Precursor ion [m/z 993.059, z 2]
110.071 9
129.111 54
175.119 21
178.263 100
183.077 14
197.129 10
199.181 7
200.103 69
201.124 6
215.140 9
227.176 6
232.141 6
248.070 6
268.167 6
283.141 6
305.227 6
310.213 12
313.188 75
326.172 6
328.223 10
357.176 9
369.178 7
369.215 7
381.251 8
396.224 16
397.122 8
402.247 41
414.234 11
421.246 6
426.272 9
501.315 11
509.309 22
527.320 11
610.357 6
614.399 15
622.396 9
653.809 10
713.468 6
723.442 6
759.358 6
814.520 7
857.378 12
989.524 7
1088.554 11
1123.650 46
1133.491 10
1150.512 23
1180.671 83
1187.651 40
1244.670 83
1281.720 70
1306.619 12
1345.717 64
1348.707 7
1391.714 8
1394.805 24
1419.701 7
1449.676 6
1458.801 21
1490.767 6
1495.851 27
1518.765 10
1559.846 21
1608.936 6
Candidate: AQLLTLTGPEM(ox)TVLVGGLR (0.99)
Elemental formula: C87H153N23O27S
Intensity explained: 68%
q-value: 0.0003
Observed mass: 1984.103 Da
Labelled peaks: 175.119 y1, 183.077 b2-17, 197.129 int(LT-18), 199.181 int(LL-28), 200.103 b2, 201.124 int(TV), 215.140 int(LT), 227.176 int(LL), 310.213 int(LLT-18), 313.188 b3, 328.223 int(LLT), 369.215 int(LTGP), 402.247 y4, 426.272 b4, 501.315 y5, 509.309 b5-18, 527.320 b5, 614.399 y6, 622.396 b6-18, 713.468 y7, 723.442 b7-18, 814.520 y8, 1123.650 y11-64, 1180.671 y12-64, 1187.651 y11, 1244.670 y12, 1281.720 y13-64, 1345.717 y13, 1394.805 y14-64, 1458.801 y14, 1495.851 y15-64, 1559.846 y15, 1608.936 y16-64

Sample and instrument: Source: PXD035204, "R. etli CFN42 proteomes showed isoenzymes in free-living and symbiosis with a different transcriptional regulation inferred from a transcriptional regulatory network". This sample is of Rhizobium etli CFN 42 origin. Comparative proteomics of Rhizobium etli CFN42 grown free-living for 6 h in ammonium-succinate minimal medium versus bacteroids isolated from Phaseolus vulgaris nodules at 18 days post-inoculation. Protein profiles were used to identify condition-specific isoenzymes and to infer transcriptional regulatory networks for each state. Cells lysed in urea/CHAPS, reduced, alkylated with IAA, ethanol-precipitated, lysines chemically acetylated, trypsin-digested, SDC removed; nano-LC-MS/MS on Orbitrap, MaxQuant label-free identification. Conditions of this sample: strain: CFN42; material: free-living cells; setting: free-living culture; time: 6 h growth; medium: minimal medium with ammonium chloride and succinate. Digestion of the proteins employed trypsin. Instrument and fragmentation method: LTQ, HCD.